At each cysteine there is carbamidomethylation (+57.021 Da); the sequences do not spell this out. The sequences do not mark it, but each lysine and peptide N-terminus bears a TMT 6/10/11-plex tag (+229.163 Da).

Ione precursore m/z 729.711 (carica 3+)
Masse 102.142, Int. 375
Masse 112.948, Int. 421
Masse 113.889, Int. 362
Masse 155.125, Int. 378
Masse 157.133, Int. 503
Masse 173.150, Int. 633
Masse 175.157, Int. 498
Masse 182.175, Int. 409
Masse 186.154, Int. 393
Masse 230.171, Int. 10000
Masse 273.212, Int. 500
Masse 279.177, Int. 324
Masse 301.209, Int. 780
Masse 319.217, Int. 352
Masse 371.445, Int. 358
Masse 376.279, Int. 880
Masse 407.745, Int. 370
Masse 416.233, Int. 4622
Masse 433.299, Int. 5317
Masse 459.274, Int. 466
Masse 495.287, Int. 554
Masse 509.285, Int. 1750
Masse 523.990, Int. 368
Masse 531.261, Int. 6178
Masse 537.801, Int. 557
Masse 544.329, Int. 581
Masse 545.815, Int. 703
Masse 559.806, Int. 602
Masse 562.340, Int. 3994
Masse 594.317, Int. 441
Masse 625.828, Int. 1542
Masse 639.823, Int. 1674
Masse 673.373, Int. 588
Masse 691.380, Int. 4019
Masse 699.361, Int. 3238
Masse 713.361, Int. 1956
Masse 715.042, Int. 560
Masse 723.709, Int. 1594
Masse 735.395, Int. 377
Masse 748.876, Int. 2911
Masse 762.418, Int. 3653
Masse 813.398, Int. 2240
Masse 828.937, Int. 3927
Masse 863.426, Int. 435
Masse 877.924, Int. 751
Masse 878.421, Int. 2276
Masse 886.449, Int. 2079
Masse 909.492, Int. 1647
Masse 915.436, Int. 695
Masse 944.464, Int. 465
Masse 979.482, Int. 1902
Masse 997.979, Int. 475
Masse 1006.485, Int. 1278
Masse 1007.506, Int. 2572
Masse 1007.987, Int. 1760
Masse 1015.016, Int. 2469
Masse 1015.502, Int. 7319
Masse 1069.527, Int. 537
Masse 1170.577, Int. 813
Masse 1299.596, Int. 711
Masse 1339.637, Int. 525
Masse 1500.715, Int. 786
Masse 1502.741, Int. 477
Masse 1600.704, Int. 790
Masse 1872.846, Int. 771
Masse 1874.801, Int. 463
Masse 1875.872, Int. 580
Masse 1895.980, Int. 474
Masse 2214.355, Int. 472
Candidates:
1. ADDKETCFAEEGK, almost certain, 99%
Formula: C85[13C]12H154N19[15N]3O32S
Calculated mass: 2186.1134 Da
Bond coverage: 12 of 12
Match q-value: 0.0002
Source protein: Albumin (ALB, P02768)
Location: 585-597
Organism: Homo sapiens
Assignments: y1 +K 376.279 | y2 +G 433.299 | y3 +E 562.340 | y4 +E 691.380 | y5 +A 762.418 | y6 +F 909.492 | y7 +C 1069.527 | y8 +T 1170.577 | y9 +E 1299.596 | y10(2+) +K 828.937 | y11(2+) +D 886.449 | b1 +A 301.209 | b2 +D 416.233 | b3 +D 531.261 | b5(2+) +KE 509.285 | b6(2+) +T 559.806 | b7(2+) +C 639.823 | b8(2+) +F 713.361 | b9(2+) +A 748.876 | b10(2+) +E 813.398 | b11(2+) +E 877.924 | y3-H2O 544.329 | y4-H2O 673.373 | a1 273.212 | p-H2O(3+) 723.709 | cleaved tag 230.171

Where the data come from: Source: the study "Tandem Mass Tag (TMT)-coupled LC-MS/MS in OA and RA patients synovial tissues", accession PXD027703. The sample was taken from Homo sapiens. Conditions of this sample: run type: fraction series; material: synovial tissue; mixed groups: rheumatoid arthritis pools and osteoarthritis pools; extract: high pH reversed-phase peptide fraction. The digesting enzyme was trypsin. The mass spectrometer used was Q Exactive, with HCD as the fragmentation method.